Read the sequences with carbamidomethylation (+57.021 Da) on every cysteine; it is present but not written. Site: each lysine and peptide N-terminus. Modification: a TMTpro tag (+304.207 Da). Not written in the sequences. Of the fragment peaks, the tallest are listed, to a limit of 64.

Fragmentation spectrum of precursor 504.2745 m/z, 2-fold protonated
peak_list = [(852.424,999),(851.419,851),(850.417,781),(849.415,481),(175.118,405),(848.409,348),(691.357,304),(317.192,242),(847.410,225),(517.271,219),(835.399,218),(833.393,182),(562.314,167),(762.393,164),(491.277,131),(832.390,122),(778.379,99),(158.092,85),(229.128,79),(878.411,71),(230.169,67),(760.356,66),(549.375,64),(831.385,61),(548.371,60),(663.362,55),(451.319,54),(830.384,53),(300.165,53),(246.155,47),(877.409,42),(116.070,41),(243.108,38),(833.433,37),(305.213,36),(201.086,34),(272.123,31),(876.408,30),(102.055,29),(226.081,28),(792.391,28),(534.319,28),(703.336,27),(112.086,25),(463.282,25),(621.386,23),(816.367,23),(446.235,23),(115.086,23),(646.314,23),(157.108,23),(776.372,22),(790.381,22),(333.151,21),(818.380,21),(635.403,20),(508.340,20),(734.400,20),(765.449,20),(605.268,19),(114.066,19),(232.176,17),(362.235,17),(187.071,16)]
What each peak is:
175.118,y1 +R
246.155,y2 +A
317.192,y3 +A
446.235,y4 +E
517.271,y5 +A
646.314,y6 +E
362.235,b1 +G
491.277,b2 +E
562.314,b3 +A
691.357,b4 +E
762.393,b5 +A
833.433,b6 +A
157.108,y1-H2O
158.092,y1-NH3
229.128,y2-NH3
300.165,y3-NH3
463.282,a2
534.319,a3
663.362,a4
734.400,a5
272.123,internal-AEA
102.055,imm. E
112.086,imm. R-NH3
305.213,whole tag
Candidate peptides: {"GEAEAAR": "confident, 99%"}
PTMs: only the fixed ones; Elemental formula: C35[13C]7H71N11[15N]2O15; Calculated monoisotopic mass: 1006.5368 Da; Precursor mass error: -2.3 ppm; Intensity explained: 30%; Bonds covered: 6 of 6; Protein: Plectin (PLEC, Q15149); Residues: 2218-2224; Taxon: Homo sapiens; Observed mass: 1006.534 Da

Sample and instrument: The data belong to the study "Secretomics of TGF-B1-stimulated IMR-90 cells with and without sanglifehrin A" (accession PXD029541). The biological material was derived from Homo sapiens. Sample conditions: strain: IMR-90; material: lung fibroblast culture supernatant (secretome); method: TMT multiplexed, Orbitrap Fusion Lumos; extract: tryptic peptides. Digested with trypsin.